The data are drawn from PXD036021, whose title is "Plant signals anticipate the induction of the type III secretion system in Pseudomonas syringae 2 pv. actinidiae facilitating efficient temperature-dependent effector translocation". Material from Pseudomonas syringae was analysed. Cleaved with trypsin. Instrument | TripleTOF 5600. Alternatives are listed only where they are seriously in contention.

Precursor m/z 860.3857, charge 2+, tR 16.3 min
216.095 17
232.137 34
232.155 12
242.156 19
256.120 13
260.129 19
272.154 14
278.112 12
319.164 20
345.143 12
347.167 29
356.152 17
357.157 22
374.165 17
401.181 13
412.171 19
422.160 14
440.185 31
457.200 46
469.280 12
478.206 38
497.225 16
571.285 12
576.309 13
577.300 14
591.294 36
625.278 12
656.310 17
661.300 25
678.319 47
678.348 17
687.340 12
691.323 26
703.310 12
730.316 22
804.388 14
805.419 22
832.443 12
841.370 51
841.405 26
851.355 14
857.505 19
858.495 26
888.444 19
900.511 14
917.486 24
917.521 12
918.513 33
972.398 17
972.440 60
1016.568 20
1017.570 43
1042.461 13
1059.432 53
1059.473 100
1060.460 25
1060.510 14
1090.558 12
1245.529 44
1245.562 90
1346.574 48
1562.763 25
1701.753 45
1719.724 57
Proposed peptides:
1. TGTNTWSMYSLMDGR (99%)
Modifications: none
Theoretical neutral mass: 1718.7392 Da
Share of listed intensity explained: 36%
Cleavages seen: 10 of 14
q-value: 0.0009
Order not shown by the fragments: T1-T3, M8-Y9, G14-R15
Fragment assignments:
- 232.14: y2
- 347.17: y3
- 478.21: y4
- 591.29: y5
- 678.32: y6
- 972.44: y8
- 1059.47: y9
- 1245.53: y10
- 1346.57: y11
- 260.13: b3
- 374.17: b4
- 661.30: b6
- 356.15: b4-18
- 457.20: b5-18
- 730.32: b7-18
- 851.36: prec-18(2+)